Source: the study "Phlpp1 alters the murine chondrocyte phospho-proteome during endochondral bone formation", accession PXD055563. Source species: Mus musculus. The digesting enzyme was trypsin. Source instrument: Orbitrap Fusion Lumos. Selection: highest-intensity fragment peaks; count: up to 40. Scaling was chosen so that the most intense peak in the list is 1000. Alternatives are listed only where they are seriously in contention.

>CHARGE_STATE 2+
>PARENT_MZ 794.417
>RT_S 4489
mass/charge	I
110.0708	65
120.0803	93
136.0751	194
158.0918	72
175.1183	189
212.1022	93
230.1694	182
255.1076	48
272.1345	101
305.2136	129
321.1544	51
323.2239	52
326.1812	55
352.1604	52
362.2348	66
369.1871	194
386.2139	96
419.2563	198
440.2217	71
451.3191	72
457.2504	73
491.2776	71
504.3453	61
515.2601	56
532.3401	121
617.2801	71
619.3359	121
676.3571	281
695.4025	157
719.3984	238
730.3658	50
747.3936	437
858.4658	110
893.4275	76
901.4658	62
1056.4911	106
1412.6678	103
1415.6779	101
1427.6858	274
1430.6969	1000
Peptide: [+304.2071]-NIYYLC[+57.0215]APNR
Match confidence: confident, 99%
Theoretical neutral mass: 1586.8200 Da
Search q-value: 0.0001
Species: Mus musculus
Neutral mass: 1586.819 Da
Order not shown by the fragments: P8-N9
Marked peaks: b1 = 419.2563, imm(Y) = 136.0751, y3-17 = 369.1871, y1 = 175.1183, b3 = 695.4025, cleaved tag = 305.2136, b2 = 532.3401, b4 = 858.4658, y8 = 1056.4911, y2-17 = 272.1345, y3 = 386.2139, y7 = 893.4275, y4 = 457.2504, y1-17 = 158.0918, y5 = 617.2801, y4-17 = 440.2217, a2 = 504.3453, y6 = 730.3658